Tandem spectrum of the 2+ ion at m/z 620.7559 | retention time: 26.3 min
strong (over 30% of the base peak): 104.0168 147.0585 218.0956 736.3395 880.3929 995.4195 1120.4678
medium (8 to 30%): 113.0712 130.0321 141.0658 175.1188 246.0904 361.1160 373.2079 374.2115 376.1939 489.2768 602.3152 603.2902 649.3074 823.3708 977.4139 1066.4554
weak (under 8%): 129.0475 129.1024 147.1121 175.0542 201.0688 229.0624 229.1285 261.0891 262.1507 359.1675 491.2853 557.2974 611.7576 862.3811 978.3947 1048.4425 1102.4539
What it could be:
* C(+71.04)ADGSSC(+57.02)INSR, 0.90
Molecular formula: C45H77N17O20S2
Calculated mass: 1239.4972 Da
Share of listed intensity explained: 63%
Bond coverage: 10 of 10
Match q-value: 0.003
Protein match: Low-density lipoprotein receptor-related protein 2 (Lrp2, A2ARV4)
Taxon: Mus musculus
Stretches of unproven order: none
Fragment ions: y1 +R = 175.1188, y2 +S = 262.1507, y3 +N = 376.1939, y4 +I = 489.2768, y5 +C(+57.02) = 649.3074, y6 +S = 736.3395, y7 +S = 823.3708, y8 +G = 880.3929, y9 +D = 995.4195, y10 +A = 1066.4554, b2 +C(+71.04)A = 246.0904, b3 +D = 361.1160, y3-17 = 359.1675, y8-18 = 862.3811, y9-18 = 977.4139, y9-17 = 978.3947, y10-18 = 1048.4425, a1 = 147.0585, a2 = 218.0956

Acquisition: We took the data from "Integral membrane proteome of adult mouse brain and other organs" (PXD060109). The biological source of the sample is Mus musculus. Label-free quantitative proteomics of integral membrane fractions from brain and other organs of adult wild-type mice, used to compare the abundance of calcium transport systems (PMCA, NCX, SERCA) across tissues. There is one run per tissue. Experimental condition: genotype: wild type; material: kidney; extract: integral membrane fraction (carbonate-extracted); time: adult. Digest: trypsin.